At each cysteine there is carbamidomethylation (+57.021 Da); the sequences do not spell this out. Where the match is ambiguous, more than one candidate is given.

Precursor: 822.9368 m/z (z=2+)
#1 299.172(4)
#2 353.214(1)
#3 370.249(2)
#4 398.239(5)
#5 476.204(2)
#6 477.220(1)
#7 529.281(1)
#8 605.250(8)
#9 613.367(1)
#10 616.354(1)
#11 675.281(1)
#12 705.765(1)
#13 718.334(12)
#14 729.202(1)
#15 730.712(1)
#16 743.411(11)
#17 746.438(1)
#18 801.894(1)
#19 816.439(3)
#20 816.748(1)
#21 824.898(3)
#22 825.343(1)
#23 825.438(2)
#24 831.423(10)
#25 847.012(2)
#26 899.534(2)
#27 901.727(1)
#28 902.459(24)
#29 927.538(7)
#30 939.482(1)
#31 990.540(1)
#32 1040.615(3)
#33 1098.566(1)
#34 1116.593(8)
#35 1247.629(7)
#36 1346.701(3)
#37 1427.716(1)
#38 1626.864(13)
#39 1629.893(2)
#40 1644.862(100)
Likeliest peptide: GAGLVMK[hydroxyisobutyryl]AIIEEGDR 90%
Calculated mass: 1643.8553 Da
Precursor error: +2.3 ppm
Matched intensity: 81%
Bond coverage: 8 of 14
Protein match: DnaJ heat shock protein family (Hsp40) member C13 (Dnajc13, D4AFX7)
Species: Mus musculus
Observed mass: 1643.859 Da
Stretches of unproven order: G1-L4, E12-R15
Fragment annotation: 299.172 [b4], 398.239 [b5], 476.204 [y4], 529.281 [b6], 605.250 [y5], 718.334 [y6], 743.411 [b7], 831.423 [y7], 899.534 [a9], 902.459 [y8], 927.538 [b9], 1040.615 [b10], 1098.566 [y9-H2O], 1116.593 [y9], 1247.629 [y10], 1346.701 [y11], 1644.862 [p]

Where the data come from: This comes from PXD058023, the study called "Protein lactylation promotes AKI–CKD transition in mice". Taxonomy: Mus musculus. Experimental condition: material: kidney. The sample was digested using trypsin. Instrument | timsTOF Pro. Charge deconvolution was applied to those fragments whose charge was readable.